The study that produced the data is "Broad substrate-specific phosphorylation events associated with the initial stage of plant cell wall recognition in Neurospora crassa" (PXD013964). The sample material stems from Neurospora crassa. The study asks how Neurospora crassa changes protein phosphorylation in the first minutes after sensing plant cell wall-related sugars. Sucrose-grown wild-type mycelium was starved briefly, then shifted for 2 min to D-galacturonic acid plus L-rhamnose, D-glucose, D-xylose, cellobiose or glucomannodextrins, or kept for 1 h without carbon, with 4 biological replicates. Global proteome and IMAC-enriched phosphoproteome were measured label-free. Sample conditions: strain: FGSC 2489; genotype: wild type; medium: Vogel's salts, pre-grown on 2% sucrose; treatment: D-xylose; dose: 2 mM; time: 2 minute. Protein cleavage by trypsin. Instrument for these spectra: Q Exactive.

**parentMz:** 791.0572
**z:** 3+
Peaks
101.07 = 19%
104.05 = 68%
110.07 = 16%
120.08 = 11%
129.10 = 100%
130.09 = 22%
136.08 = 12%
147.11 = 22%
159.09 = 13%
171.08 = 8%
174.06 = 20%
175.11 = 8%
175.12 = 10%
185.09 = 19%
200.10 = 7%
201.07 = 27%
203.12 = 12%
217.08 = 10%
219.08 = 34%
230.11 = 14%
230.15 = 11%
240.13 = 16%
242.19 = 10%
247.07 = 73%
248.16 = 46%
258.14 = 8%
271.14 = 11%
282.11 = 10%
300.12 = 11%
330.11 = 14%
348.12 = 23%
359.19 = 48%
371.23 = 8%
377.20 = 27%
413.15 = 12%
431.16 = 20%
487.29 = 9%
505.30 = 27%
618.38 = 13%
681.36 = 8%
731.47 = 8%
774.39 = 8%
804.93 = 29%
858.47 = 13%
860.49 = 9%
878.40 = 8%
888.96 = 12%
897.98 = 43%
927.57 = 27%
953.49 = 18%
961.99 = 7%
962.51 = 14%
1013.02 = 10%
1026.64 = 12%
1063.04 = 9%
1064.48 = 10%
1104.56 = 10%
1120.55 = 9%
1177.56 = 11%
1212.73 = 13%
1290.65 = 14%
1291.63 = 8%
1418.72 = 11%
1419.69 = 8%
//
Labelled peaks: 147.11 y1 +K | 248.16 y2 +T | 377.20 y3 +E | 505.30 y4 +K | 618.38 y5 +I | 731.47 y6 +I | 804.93 y13++ | 897.98 y14++ +W | 961.99 y15++ +Q | 247.07 b2 +MD | 348.12 b3 +T | 129.10 y1-H2O | 130.09 y1-NH3 | 230.15 y2-H2O | 359.19 y3-H2O | 487.29 y4-H2O | 953.49 y15-NH3++ | 330.11 b3-H2O | 431.16 b4-H2O | 219.08 a2 | 217.08 int DT | 230.11 int TQ | 240.13 int KE-H2O | 242.19 int IK | 258.14 int KE | 371.23 int IKE | 101.07 imm. Q | 104.05 imm. M | 120.08 imm. F | 159.09 imm. W
Sequence: MDTTQWSQTRFEEIIKETK
How sure: 99%
PTMs: none
Formula: C103H163N27O35S
Precursor error: -1.2 ppm
Bond coverage: 11 of 18
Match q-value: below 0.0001
Protein: Elongation factor 1-alpha (tef-1, Q01372)
Taxon: Neurospora crassa
Order taken from the database: M1-D2, S7-E13